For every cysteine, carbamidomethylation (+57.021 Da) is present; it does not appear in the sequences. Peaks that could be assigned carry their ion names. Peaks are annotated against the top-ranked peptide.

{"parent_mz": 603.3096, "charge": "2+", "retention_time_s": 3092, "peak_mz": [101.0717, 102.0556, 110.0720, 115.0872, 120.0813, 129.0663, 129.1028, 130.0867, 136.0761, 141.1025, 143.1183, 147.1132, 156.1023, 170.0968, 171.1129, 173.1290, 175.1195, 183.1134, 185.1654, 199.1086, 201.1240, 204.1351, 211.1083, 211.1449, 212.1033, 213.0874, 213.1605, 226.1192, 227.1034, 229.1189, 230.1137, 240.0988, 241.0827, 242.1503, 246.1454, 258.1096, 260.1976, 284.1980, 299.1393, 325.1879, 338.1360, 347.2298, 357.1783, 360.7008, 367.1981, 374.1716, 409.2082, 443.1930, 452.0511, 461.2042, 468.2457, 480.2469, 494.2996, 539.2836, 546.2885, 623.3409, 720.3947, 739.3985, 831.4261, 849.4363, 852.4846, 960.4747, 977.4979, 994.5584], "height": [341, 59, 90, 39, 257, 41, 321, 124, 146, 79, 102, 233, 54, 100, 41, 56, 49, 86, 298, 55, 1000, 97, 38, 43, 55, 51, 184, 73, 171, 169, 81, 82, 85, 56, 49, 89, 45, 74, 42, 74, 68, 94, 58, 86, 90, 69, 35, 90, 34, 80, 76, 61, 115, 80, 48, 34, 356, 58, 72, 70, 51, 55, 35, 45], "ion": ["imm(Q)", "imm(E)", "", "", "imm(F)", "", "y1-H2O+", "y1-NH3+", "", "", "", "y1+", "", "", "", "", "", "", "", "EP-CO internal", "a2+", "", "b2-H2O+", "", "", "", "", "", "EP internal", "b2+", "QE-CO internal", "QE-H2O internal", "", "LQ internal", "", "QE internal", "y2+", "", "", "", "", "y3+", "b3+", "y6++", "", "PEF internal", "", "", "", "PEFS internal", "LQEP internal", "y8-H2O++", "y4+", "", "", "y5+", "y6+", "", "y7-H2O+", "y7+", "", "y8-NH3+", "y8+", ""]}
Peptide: DLQEPEFSIK (0.99)
Molecular formula: C54H84N12O19
Theoretical neutral mass: 1204.5976 Da
Mass error: +5.9 ppm
Matched intensity: 63%
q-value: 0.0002
Neutral mass: 1204.605 Da

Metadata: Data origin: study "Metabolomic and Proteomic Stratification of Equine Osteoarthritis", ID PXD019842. Source organism: Equus caballus. Sample details: material: synovial fluid; extract: ProteoMiner depleted. The enzyme used for digestion was trypsin. The instrument in this experiment was Q Exactive.